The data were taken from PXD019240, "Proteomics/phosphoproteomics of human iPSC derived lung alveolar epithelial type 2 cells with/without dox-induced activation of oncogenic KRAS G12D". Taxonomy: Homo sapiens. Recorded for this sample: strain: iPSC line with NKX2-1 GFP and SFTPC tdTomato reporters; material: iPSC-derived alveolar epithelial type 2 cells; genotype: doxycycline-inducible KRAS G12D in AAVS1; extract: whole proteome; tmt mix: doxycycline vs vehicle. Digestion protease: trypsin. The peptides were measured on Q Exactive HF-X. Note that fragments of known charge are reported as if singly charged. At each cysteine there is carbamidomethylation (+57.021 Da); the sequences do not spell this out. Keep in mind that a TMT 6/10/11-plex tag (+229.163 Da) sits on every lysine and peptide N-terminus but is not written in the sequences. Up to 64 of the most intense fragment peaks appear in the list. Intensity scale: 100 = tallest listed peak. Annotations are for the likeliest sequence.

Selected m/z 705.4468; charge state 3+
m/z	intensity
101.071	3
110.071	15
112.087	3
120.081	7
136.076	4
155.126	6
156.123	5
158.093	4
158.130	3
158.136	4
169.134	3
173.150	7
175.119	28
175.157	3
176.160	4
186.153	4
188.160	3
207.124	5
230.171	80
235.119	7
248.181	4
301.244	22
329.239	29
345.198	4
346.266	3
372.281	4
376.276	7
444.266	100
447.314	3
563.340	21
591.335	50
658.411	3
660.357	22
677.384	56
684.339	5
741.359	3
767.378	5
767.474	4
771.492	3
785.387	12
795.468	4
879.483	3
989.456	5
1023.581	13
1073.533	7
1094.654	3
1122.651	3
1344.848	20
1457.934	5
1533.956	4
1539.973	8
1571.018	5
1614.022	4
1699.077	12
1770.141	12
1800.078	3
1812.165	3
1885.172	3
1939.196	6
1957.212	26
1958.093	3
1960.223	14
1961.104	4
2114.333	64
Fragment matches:
101.071 Imm-Q
112.087 Imm-R-NH3
158.093 y1-NH3
175.119 y1
230.171 whole tag
345.198 b1
1344.848 b6
1457.934 b7
1571.018 b8
1699.077 b9
1770.141 y11
1812.165 b10
2114.333 p
Candidates, best first:
- DLKKGDIIQLQR (90%)
Mods: only the fixed ones
Chemical formula: C86[13C]12H171N22[15N]3O25
Theoretical neutral mass: 2113.3192 Da
Bonds covered: 7 of 11
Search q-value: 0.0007
Protein: Bifunctional glutamate/proline--tRNA ligase (EPRS1, P07814)
Residues: 663-674
Organism: Homo sapiens
Observed mass: 2113.319 Da